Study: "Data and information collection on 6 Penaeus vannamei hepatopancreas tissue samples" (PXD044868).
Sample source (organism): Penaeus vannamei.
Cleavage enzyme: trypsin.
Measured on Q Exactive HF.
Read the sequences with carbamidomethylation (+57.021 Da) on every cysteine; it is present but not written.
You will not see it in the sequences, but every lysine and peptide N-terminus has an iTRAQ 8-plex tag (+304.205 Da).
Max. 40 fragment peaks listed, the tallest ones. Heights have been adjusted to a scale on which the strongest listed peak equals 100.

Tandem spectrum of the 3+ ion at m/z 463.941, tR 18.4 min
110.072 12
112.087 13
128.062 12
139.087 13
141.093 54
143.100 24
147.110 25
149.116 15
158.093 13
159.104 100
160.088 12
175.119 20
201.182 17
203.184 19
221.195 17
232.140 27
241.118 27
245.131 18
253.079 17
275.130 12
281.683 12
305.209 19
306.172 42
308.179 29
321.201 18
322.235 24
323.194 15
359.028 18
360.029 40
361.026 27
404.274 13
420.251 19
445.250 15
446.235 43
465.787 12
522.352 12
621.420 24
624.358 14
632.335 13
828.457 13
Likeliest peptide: TRPVATVEGR (confidence 90%)
Modified residues: only the fixed ones
Formula: C52[13C]7H104N19[15N]O18
Cleavages seen: 5 of 9
From protein: Putative integrin alpha-PS4-like isoform X1 (C7M84_016968, A0A3R7PFT0)
Location: 609-618
Neutral mass: 1388.801 Da
Stretches of unproven order: T1-R2, P3-V4, A5-T6, V7-E8
Peak labels: 112.087: R-NH3 immonium | 158.093: y1-NH3 | 175.119: y1 | 232.140: y2 | 281.683: b2^2 | 465.787: b6^2 | 632.335: y6 | 828.457: y8